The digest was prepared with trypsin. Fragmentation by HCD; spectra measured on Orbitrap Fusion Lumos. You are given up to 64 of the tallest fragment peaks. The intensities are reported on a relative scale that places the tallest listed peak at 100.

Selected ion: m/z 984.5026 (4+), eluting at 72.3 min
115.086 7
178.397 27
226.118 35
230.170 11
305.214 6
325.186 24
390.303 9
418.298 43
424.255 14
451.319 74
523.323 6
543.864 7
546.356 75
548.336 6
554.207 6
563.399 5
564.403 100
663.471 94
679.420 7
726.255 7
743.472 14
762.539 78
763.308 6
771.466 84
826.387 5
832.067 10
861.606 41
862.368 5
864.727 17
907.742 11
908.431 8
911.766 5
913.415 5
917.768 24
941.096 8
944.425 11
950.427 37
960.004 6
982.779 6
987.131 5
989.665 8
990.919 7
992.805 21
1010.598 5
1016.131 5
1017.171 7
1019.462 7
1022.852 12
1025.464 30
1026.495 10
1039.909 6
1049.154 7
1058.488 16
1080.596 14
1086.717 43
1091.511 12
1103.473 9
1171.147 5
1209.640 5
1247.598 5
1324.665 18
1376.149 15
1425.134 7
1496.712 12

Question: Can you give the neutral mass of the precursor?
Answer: It is 3933.981 Da, since (m/z − 1.00728) × 4 gives that value.

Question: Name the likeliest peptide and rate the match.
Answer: [TMTpro]-IQPQPPDEDGDHS[Phospho]DK[TMTpro]EDEQPQVVVLK[TMTpro] (firm)

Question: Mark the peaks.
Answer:
internal QP: 226.12
tag ion: 305.21
internal PQV: 325.19
a1: 390.30
b1: 418.30
internal PQVV: 424.26
y1: 451.32
internal PQVVV: 523.32
y7^2: 543.86
b2: 546.36
internal DK[TMTpro]: 548.34
internal PPDED: 554.21
y2: 564.40
y3: 663.47
a4: 743.47
y4: 762.54
b4: 771.47
b16^3: 826.39
y5: 861.61
b17^3: 864.73
b18^3: 907.74
b19^3: 950.43
precursor-H3PO4^4: 960.00
b20^3: 982.78
y6: 989.67
y12^2: 1010.60
b21^3: 1025.46
b22^3: 1058.49
b7: 1080.60
y7: 1086.72
b23^3: 1091.51
y15-H3PO4^2: 1171.15
b8: 1209.64
b17-H3PO4^2: 1247.60
b9: 1324.67
b19-H3PO4^2: 1376.15
b19^2: 1425.13
b11: 1496.71

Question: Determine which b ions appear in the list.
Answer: b1, b2, b4, b7, b8, b9, b11, b16, b17, b18, b19, b20, b21, b22 and b23.